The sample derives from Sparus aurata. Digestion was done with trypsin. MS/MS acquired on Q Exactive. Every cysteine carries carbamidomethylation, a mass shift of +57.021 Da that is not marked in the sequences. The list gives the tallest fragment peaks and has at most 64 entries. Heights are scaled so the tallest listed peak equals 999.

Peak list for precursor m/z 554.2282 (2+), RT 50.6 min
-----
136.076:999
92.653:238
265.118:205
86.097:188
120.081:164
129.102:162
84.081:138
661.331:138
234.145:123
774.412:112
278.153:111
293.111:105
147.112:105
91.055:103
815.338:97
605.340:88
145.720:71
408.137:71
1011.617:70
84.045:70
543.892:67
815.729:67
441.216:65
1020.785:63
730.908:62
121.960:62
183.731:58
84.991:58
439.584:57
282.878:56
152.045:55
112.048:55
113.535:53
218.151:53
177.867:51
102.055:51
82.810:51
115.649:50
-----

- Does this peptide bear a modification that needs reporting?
  No, none.

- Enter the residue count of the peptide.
  It has 9 residues.

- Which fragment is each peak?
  {"136.076": "immonium Y", "265.118": "a(2)", "129.102": "y(1)-H2O", "84.081": "immonium K-NH3", "278.153": "y(2)", "293.111": "b(2)", "147.112": "y(1)", "815.338": "y(7)", "408.137": "b(3)", "84.045": "immonium E-H2O", "441.216": "y(3)", "102.055": "immonium E"}

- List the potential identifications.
  YEDMAGYMK (near certain)

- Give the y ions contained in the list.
  y1, y2, y3 and y7.

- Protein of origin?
  14-3-3 domain-containing protein (ywhaq, A0A671YPV9), residues 20 to 28.

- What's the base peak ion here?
  m/z 136.076 = immonium Y; the immonium ion of tyrosine.